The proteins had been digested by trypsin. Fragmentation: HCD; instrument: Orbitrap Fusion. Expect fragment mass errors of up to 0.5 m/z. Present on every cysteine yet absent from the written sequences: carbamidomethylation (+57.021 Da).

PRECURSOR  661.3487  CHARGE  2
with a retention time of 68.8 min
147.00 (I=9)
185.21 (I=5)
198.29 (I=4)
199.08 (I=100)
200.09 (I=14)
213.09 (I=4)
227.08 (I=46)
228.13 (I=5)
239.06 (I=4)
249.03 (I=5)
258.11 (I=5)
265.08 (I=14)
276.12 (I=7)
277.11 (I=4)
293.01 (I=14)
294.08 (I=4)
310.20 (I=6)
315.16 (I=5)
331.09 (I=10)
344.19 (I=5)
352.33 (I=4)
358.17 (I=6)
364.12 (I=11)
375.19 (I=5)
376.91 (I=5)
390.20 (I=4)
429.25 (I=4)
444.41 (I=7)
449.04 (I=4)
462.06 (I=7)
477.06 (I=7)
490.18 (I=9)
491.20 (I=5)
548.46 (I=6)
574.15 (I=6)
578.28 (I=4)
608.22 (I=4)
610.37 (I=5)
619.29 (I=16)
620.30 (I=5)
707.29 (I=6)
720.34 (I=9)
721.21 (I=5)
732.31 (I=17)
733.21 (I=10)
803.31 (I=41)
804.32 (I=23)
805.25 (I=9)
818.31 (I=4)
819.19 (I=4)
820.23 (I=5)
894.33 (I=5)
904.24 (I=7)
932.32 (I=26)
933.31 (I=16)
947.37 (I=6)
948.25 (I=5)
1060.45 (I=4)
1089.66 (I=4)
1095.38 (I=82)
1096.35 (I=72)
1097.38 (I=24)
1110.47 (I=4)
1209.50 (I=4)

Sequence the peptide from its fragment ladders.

Converting the precursor at m/z 661.3487 (2+) to neutral mass gives 1320.683 Da.

y ions in order from the C-terminus, measured from water plus a proton (19.018):
y1 147.00: +127.98 = K/Q
y2 276.12: +129.12 = E
y3 375.19: +99.07 = V
y4 490.18: +114.99 = D
y5 619.29: +129.11 = E
y6 732.31: +113.02 = L/I
y7 803.31: +71.00 = A
y8 932.32: +129.01 = E
y9 1095.38: +163.06 = Y
Subtract the last y ion from the whole peptide (MH+): 226.31 = a gap that may be E + P, or L/I + L/I (this step gives no order)

b series | from N-terminus | start H+ (1.007):
b2 227.08: +226.07 = a gap that may be E + P, or L/I + L/I (this step gives no order)
b3 390.20: +163.12 = Y
b? 947.37: +557.17 = a gap, left open
Taking water and the last b ion from MH+ leaves 356.31 = a gap, left open

Together the steps give {226.07}YEALEDVE(K/Q), with each open stretch written as its mass. Any L could be I.

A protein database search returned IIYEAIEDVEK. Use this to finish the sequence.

226.07: II, 226.168 by calculation
Calculated mass 1320.681 Da; observed 1320.683 Da.

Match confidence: almost certain
Annotation:
147.00	y1
276.12	y2
375.19	y3
490.18	y4
619.29	y5
310.20	y5++
732.31	y6
803.31	y7
932.32	y8
1095.38	y9
227.08	b2
390.20	b3
947.37	b8
258.11	y2-H2O
199.08	a2
620.30	y5 iso1
733.21	y6 iso1
804.32	y7 iso1
933.31	y8 iso1
1096.35	y9 iso1